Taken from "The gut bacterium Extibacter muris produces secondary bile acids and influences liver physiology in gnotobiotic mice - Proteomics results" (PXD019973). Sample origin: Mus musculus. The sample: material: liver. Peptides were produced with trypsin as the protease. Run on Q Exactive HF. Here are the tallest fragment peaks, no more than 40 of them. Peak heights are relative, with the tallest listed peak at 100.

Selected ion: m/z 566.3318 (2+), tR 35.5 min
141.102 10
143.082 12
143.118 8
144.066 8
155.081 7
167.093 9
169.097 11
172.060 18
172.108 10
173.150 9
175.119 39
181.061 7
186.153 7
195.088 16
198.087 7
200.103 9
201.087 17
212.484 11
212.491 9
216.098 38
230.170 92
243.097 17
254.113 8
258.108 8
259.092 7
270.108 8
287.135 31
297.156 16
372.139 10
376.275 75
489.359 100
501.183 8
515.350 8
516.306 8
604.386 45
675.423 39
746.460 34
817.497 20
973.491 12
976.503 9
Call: VSQAAADLK[+229.1629]
Probability: 99%
Mods: a TMT 6/10/11-plex tag on K9
Elemental formula: C46[13C]4H87N12[15N]O16
Precursor error: -0.7 ppm
Backbone bonds with an ion: 6 of 8
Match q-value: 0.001
Stretches of unproven order: V1-Q3
What each peak is: AA internal (143.08) | b2-H2O (169.10) | QA-CO internal (172.11) | SQ-H2O internal (198.09) | QA internal (200.10) | SQ internal (216.10) | tag ion (230.17) | AAD internal (258.11) | SQA internal (287.14) | b3-H2O (297.16) | y1 (376.28) | y2 (489.36) | y3 (604.39) | y4 (675.42) | y5 (746.46) | y6 (817.50)